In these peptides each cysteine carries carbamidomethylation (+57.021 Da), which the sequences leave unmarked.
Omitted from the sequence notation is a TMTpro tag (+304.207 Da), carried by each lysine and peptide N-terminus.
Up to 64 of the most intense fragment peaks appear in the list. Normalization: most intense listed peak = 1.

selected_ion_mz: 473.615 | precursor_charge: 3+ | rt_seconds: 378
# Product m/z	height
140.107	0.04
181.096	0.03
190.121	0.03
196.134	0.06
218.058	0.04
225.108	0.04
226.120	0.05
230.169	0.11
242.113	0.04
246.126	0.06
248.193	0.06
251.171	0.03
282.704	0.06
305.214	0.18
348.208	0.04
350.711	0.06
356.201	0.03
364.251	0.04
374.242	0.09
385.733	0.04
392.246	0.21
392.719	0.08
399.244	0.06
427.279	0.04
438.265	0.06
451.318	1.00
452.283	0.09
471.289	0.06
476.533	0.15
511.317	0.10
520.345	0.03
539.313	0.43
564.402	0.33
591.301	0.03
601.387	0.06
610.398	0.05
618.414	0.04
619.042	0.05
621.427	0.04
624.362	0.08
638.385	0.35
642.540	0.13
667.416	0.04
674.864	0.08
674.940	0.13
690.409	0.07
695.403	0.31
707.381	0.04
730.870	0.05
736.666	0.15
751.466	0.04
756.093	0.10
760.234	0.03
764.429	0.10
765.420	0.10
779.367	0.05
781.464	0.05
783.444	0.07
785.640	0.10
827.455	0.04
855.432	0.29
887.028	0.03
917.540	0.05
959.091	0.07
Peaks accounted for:
451.318  y1 +K
564.402  y2 +I
282.704  y2^2+
392.246  b1 +S
539.313  b2 +F
638.385  b3 +V
695.403  b4 +G
855.432  b5 +C
764.429  y4-NH3
364.251  a1
511.317  a2
218.058  int. GC
305.214  intact tag
Sequences that fit:
#1 SFVGCIK: 60%
#2 SFVGCLK: 35%
Observed mass: 1417.823 Da

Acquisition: Organism(s): Homo sapiens. Recorded for this sample: run type: fraction series; material: spinal cord tissue; extract: high-pH reversed-phase peptide fraction; fraction: 23. Digestion of the proteins employed trypsin. Note that the data were acquired on Orbitrap Astral with HCD fragmentation.